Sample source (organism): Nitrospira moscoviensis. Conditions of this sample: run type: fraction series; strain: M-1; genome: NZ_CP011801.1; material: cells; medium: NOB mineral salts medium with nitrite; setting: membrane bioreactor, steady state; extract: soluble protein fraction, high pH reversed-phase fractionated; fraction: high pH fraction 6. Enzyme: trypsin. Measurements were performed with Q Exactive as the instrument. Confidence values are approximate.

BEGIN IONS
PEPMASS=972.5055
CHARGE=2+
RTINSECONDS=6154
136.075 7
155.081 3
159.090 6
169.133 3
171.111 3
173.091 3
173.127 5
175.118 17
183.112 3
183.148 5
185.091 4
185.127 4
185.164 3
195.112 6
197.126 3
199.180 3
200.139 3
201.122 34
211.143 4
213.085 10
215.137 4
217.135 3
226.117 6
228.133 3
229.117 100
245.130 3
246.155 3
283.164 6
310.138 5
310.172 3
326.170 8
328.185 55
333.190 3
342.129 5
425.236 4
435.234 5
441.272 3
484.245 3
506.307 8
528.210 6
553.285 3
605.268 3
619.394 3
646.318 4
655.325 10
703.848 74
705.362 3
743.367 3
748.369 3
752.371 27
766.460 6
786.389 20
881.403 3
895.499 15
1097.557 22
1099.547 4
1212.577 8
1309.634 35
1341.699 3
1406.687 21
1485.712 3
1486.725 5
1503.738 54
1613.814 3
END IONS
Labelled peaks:
y1 +R 175.12
y2 +A 246.16
y4 +FL 506.31
y5 +I 619.39
y6 +F 766.46
y7 +E 895.50
y9 +SD 1097.56
y10 +D 1212.58
y11 +P 1309.63
y11(2+) 655.33
y12 +P 1406.69
y12(2+) 703.85
y13 +P 1503.74
y13(2+) 752.37
b2 +DL 229.12
b3 +V 328.19
b4 +L 441.27
y11-H2O(2+) 646.32
y13-NH3 1486.73
y13-H2O(2+) 743.37
b3-H2O 310.17
a2 201.12
int. LP-CO 183.15
int. PD-CO 185.09
int. LA 185.13
int. PP 195.11
int. LP 211.14
int. PD 213.09
int. PPD 310.14
Best match: DLVLPPPDSDEFIFLAR (99%)
Formula: C91H138N20O27
Error: -3.9 ppm
Matched intensity: 78%
Taxon: Nitrospira moscoviensis
Precursor neutral mass: 1942.996 Da
Order taken from the database: D1-L2, S9-D10, F14-L15